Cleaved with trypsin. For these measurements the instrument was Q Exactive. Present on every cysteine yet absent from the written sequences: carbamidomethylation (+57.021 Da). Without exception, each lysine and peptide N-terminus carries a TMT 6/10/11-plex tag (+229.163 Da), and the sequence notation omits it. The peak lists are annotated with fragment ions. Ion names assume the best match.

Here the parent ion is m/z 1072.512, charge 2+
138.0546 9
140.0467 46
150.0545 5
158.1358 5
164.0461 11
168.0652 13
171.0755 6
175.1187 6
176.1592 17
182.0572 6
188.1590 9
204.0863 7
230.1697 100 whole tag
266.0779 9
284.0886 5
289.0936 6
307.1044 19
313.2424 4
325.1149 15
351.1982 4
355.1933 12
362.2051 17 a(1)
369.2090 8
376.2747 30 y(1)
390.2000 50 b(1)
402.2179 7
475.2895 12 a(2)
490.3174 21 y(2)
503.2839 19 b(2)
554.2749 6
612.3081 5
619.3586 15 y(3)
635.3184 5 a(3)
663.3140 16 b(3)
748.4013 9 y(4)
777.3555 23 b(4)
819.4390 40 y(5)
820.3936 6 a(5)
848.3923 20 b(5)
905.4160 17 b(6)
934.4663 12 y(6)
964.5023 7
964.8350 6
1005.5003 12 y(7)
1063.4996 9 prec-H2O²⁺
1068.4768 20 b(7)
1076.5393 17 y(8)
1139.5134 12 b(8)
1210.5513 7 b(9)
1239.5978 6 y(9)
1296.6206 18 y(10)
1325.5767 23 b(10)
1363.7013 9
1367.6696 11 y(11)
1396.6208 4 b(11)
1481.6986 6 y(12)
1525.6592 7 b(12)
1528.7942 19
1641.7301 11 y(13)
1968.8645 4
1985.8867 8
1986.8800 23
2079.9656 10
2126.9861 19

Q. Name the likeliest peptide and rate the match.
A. CICNAGYAAN(deam)AEENK
ID confidence: 0.99